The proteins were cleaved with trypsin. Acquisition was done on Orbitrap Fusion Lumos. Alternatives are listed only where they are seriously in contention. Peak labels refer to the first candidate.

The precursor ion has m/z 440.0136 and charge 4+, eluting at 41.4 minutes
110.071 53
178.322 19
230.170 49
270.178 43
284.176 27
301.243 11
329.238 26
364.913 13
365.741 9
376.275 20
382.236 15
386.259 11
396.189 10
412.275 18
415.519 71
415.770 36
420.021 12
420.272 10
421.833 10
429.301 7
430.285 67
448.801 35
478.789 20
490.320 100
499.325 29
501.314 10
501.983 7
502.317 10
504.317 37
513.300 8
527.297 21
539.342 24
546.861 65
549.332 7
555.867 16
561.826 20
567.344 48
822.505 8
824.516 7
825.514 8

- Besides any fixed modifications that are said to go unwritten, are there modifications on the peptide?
  Reportable modification: yes; a TMT 6/10/11-plex tag on the N-terminus, phosphorylation on T5, a TMT 6/10/11-plex tag on K6 and a TMT 6/10/11-plex tag on K8.

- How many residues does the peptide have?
  8 amino acid residues.

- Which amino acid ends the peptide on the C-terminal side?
  Lysine [K].

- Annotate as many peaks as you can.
  376.275 is y1 +K[TMT6plex], 539.342 is y2 +Y, 448.801 is y3++ +K[TMT6plex], 329.238 is b1 +[TMT6plex]-V, 430.285 is b2 +T, 567.344 is b3 +H, 284.176 is b3++, 490.320 is y4-H3PO4++, 546.861 is y5-H3PO4++, 412.275 is b2-H2O, 549.332 is b3-H2O, 382.236 is b5-H3PO4++, 301.243 is a1, 415.519 is parent-H3PO4++++, 110.071 is imm. H, 230.170 is whole tag, 415.770 is parent-H3PO4++++ M+1

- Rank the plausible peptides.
  1. [TMT6plex]-VTHLT[Phospho]K[TMT6plex]YK[TMT6plex] (prob. 0.99)

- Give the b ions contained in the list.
  b1, b2 and b3.